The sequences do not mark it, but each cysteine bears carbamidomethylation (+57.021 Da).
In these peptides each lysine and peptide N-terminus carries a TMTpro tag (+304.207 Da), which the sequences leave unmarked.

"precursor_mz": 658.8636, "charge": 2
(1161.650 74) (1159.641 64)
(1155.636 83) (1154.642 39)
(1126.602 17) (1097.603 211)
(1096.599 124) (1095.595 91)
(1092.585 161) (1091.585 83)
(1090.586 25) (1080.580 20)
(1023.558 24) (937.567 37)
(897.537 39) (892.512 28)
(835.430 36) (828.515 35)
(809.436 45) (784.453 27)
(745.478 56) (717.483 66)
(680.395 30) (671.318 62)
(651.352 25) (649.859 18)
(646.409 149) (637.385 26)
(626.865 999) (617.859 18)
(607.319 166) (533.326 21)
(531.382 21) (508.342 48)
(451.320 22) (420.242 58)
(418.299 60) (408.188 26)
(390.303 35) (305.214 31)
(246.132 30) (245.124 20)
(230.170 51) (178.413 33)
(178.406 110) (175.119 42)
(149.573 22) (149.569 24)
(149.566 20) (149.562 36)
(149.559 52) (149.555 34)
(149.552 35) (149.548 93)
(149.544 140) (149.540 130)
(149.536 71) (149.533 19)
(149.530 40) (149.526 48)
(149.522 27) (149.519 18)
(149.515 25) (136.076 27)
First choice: ILDVM[Oxidation]YSR
How sure: 90%
Runners-up: nothing close
Mods: oxidation on M5
Chemical formula: C52[13C]7H98N12[15N]2O17S
Theoretical neutral mass: 1315.7131 Da
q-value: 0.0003
Observed mass: 1315.713 Da
Residues the ladder does not order: Y6-S7
Peak assignments: 626.865 precursor-64^2, 607.319 y_5-64, 646.409 b_3, 717.483 a_4, 671.318 y_5, 418.299 b_1, 745.478 b_4, 175.119 y_1, 835.430 y_7-64, 828.515 b_5-64, 390.303 a_1, 305.214 intact tag, 892.512 b_5, 136.076 Y immonium, 408.188 y_3-17, 531.382 b_2, 245.124 y_2-17, 649.859 precursor-18^2

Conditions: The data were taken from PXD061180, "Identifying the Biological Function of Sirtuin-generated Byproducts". The analysed material came from Homo sapiens. Conditions of this sample: strain: HCT116; material: cell lysate; extract: soluble fraction after 48-58 °C heat gradient; multiplexed treatments: water control, O-acetyl-ADP-ribose, ADP-ribose, nicotinamide, NAD, AMP (1 mM each). Digestion enzyme: trypsin. The measurements used Orbitrap Fusion Lumos as the mass spectrometer and HCD for fragmentation.